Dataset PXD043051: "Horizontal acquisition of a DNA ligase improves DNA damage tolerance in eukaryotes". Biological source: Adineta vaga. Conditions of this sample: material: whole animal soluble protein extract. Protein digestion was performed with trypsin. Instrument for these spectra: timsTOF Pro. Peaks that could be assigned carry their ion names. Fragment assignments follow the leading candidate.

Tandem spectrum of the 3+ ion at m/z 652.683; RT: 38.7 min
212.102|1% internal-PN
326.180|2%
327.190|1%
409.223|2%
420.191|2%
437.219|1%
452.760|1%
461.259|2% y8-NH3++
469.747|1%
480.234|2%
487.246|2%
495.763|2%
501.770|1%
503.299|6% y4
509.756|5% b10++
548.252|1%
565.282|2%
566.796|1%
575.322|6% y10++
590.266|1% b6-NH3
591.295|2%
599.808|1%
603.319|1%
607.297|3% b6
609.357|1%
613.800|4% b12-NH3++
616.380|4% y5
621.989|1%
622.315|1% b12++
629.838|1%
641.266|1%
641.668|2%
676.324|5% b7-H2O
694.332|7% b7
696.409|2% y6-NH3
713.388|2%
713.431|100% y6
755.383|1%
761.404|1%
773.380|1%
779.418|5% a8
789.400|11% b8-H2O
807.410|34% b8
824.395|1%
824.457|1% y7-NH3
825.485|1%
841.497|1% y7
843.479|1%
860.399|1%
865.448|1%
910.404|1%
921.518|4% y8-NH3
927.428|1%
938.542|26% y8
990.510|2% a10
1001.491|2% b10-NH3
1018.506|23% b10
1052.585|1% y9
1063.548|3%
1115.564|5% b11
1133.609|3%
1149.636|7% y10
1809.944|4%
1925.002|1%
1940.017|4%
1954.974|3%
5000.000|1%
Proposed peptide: GAVNHQSIPNPQPISQLR, confident
Theoretical neutral mass: 1955.0337 Da
Intensity explained: 81%
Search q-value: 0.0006